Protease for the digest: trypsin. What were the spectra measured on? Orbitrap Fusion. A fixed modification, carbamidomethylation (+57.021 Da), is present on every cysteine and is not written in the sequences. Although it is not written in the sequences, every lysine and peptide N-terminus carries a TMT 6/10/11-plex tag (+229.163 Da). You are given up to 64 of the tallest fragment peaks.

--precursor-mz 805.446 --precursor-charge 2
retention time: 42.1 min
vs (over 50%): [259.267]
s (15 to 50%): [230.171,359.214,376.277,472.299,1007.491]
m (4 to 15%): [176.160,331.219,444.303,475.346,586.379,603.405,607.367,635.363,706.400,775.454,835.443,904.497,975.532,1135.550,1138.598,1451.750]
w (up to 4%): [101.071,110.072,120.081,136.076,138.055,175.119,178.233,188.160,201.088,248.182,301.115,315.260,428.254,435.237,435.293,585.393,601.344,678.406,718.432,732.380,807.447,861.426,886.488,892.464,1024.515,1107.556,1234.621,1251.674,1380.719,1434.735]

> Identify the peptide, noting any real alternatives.
EIYAEGDQVK
Estimated confidence: 0.99
Not ruled out: -

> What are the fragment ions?
y1 (376.277) | y2 (475.346) | y3 (603.405) | y4 (718.432) | y5 (775.454) | y6 (904.497) | y7 (975.532) | y8 (1138.598) | y9 (1251.674) | b1 (359.214) | b2 (472.299) | b3 (635.363) | b4 (706.400) | b5 (835.443) | b6 (892.464) | b7 (1007.491) | b8 (1135.550) | b9 (1234.621) | y3-H2O (585.393) | y3-NH3 (586.379) | y6-H2O (886.488) | a1 (331.219) | a2 (444.303) | a3 (607.367) | a4 (678.406) | a5 (807.447) | a8 (1107.556) | internal AE (201.088) | internal GDQ (301.115) | Q immonium (101.071) | Y immonium (136.076) | whole tag (230.171)